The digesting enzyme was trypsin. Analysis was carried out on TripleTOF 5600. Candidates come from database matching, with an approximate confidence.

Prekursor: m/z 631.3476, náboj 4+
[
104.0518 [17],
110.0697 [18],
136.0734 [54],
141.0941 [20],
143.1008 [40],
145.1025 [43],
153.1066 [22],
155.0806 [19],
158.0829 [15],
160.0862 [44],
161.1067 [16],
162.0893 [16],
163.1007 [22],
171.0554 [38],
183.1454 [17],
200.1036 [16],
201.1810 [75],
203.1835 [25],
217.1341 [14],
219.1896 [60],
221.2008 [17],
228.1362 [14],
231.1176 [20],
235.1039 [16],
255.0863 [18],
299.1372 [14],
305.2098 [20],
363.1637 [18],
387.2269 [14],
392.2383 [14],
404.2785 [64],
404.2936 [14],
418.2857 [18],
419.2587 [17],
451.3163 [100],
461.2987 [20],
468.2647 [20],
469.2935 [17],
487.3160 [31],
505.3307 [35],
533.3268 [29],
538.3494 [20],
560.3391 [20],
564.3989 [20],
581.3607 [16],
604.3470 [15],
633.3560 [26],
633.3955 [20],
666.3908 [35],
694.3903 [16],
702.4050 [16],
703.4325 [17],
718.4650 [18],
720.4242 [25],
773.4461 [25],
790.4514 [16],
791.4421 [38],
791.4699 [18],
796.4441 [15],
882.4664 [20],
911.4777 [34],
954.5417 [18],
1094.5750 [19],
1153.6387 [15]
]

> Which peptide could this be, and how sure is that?
1. (+304.21)-VTQSAYAQIVQFGMNEK(+304.21), 90%

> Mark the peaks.
- 104.0518: imm M
- 136.0734: imm Y
- 404.2785: b1
- 451.3163: y1
- 487.3160: b2-H2O
- 505.3307: b2
- 633.3955: b3
- 694.3903: y3
- 702.4050: b4-H2O
- 720.4242: b4
- 773.4461: b5-H2O
- 791.4699: b5
- 882.4664: y5

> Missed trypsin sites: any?
There are none.

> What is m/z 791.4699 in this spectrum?
The peak at m/z 791.4699 is the ion b5, which here means the first 5 residues (VTQSA), charge 1+.

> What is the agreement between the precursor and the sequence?
The calculated m/z comes out at 631.3438, for an error of +6.0 ppm.